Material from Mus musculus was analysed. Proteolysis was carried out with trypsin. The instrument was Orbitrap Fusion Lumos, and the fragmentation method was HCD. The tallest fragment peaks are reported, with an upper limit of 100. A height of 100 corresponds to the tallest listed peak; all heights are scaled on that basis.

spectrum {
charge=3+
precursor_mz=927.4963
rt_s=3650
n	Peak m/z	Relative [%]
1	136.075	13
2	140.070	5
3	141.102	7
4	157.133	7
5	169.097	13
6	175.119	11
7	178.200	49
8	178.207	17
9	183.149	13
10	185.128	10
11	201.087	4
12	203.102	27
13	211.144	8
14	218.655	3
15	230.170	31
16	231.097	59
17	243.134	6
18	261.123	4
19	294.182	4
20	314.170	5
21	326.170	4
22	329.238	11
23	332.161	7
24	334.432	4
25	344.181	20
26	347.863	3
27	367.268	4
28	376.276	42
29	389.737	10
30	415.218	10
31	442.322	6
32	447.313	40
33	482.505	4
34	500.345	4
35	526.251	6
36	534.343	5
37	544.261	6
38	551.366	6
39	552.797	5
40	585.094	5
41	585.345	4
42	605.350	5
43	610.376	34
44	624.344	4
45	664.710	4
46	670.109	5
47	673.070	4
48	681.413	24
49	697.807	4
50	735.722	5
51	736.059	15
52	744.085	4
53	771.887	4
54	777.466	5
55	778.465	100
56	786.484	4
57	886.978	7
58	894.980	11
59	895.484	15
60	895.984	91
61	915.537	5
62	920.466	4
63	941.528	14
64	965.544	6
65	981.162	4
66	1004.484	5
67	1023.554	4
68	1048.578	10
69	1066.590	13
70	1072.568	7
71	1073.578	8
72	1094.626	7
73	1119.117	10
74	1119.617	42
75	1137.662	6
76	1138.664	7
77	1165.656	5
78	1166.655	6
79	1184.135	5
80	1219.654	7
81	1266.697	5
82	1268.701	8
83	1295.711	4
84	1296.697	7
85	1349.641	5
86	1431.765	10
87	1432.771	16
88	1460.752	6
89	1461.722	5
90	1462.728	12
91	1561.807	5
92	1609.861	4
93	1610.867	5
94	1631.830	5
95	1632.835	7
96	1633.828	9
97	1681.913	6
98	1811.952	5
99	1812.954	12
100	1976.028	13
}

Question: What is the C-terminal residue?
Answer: K (lysine).

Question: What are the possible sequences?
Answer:
1. TELAEPIAIRPTSETVMYPAYAK[TMT6plex], 0.99

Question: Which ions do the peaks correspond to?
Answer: y(1) = 376.276, y(2) = 447.313, y(3) = 610.376, y(4) = 681.413, y(5) = 778.465, y(5)^2 = 389.737, y(6) = 941.528, y(7) = 1072.568, y(18)^2 = 1119.117, b(2) = 231.097, b(3) = 344.181, b(4) = 415.218, b(5) = 544.261, b(10) = 1094.626, y(21)-18^2 = 1266.697, b(3)-18 = 326.170, b(5)-18 = 526.251, a(2) = 203.102, ELA internal = 314.170, TVM internal = 332.161, PIAIR internal = 551.366, imm Y = 136.075, cleaved tag = 230.170, y(7) iso1 = 1073.578

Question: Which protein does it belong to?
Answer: Bifunctional glutamate/proline--tRNA ligase (Eprs1, Q8CGC7), residues 1110 to 1132.

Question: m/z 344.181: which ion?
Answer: At m/z 344.181 the ion is b(3), which denotes the first 3 residues (TEL), charge 1+.

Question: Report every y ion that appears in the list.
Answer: y1, y2, y3, y4, y5, y6, y7 and y18.

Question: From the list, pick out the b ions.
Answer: b2, b3, b4, b5 and b10.